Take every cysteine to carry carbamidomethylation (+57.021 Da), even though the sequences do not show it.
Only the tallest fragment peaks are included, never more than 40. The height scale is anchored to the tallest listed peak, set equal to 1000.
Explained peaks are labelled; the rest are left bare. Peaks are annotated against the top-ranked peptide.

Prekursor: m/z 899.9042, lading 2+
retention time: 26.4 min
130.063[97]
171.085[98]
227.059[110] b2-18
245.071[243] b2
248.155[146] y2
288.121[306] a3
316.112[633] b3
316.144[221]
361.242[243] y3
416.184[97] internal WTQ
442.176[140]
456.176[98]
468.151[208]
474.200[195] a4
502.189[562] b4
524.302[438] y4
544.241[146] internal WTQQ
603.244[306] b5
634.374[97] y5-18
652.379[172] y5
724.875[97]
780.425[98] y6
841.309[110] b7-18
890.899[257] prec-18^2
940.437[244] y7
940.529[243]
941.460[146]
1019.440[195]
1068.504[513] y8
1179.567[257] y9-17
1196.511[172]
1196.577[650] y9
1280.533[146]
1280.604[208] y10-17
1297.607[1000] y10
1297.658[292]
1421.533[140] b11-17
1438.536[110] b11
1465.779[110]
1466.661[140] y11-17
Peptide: [+42.0106]-SDAWTQQCQQYLTK
Posterior probability: 99%
Modified residues: acetylation on the N-terminus; Molecular formula: C77H115N21O27S; Bonds covered: 11 of 13; Protein match: Profilin (T265_09050, A0A074ZBJ4); Residues: 2-15; Taxon: Opisthorchis viverrini; Measured neutral mass: 1797.794 Da; Order taken from the database: S1-D2, T13-K14

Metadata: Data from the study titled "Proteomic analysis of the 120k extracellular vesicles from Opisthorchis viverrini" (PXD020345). The sample is from Opisthorchis viverrini. Proteins were subjected to digestion with trypsin. The mass spectrometer was TripleTOF 6600.